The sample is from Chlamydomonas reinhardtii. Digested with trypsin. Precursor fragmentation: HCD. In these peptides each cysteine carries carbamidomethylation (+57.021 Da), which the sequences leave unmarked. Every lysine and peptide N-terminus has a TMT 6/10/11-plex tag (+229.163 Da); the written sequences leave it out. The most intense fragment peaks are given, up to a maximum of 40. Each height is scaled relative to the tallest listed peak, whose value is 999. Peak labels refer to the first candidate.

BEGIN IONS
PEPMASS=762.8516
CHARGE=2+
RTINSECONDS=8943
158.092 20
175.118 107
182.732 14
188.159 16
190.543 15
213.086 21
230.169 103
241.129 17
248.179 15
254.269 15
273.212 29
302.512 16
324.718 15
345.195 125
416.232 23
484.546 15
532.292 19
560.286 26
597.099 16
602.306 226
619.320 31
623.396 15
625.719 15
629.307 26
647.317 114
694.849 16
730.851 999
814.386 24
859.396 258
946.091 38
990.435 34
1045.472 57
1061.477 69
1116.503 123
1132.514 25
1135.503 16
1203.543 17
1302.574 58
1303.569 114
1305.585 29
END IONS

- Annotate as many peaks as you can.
    175.118 y1 +R
  345.195 b1 +D
  416.232 b2 +A
  560.286 b4 +GS
  647.317 b5 +S
  859.396 b7 +PD
  990.435 b8 +M
  1061.477 b9 +A
  1132.514 b10 +A
  1203.543 b11 +A
  158.092 y1-NH3
  602.306 y6-CH4SO
  814.386 y8-CH4SO
  1045.472 y11-CH4SO
  1116.503 y12-CH4SO
  629.307 b5-H2O
  532.292 a4
  619.320 a5
  730.851 parent-CH4SO^2
  230.169 whole tag

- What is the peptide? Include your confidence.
  DAGSSPDMAAAM[Oxidation]R (99%)

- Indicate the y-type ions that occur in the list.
  y1.

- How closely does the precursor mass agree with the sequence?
  The deviation from the calculated m/z of 762.8528 is -1.6 ppm.

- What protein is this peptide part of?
  Uncharacterized protein (CHLRE_16g674600v5, A0A2K3CVH4), residues 206 to 218.

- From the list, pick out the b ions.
  b1, b2, b4, b5, b7, b8, b9, b10 and b11.